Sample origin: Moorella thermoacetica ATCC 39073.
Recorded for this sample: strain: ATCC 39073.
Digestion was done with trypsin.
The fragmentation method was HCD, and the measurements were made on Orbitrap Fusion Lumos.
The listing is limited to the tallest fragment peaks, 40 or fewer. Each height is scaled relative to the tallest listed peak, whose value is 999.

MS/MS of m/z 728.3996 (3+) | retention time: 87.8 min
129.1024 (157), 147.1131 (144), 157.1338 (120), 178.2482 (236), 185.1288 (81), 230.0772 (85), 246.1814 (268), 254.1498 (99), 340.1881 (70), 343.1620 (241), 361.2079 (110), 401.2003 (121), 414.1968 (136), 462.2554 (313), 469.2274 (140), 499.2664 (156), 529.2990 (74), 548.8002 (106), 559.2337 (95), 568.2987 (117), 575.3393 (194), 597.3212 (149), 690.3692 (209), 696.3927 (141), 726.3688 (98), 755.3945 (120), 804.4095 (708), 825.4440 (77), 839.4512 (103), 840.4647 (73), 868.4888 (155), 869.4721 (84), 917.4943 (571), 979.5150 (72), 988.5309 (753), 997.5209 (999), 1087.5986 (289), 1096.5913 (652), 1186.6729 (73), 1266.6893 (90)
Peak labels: 147.1131 y(1)+ +K; 246.1814 y(2)+ +V; 361.2079 y(3)+ +D; 462.2554 y(4)+ +T; 575.3393 y(5)+ +I; 690.3692 y(6)+ +D; 804.4095 y(7)+ +N; 917.4943 y(8)+ +I; 988.5309 y(9)+ +A; 1087.5986 y(10)+ +V; 1186.6729 y(11)+ +V; 401.2003 b(4)+; 529.2990 b(5)+ +K; 755.3945 b(7)+ +PE; 997.5209 b(9)+ +LE; 499.2664 b(9)++; 1096.5913 b(10)+ +V; 548.8002 b(10)++; 1266.6893 b(12)+ +VA; 129.1024 y(1)-H2O+; 254.1498 b(3)-H2O+; 979.5150 b(9)-H2O+; 157.1338 AI-CO internal; 185.1288 AI internal; 230.0772 ND internal; 340.1881 PEL internal; 343.1620 IND internal; 414.1968 AIND internal; 469.2274 PELE internal; 568.2987 PELEV internal
Rank 1: ASLEKPELEVVAINDITDVK 99%
Monoisotopic mass: 2182.1733 Da; Share of listed intensity explained: 86%; Cleavages seen: 14 of 19; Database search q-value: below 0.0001; Measured neutral mass: 2182.177 Da; Residues whose order the peaks leave open: A1-E4, P6-E7, L8-E9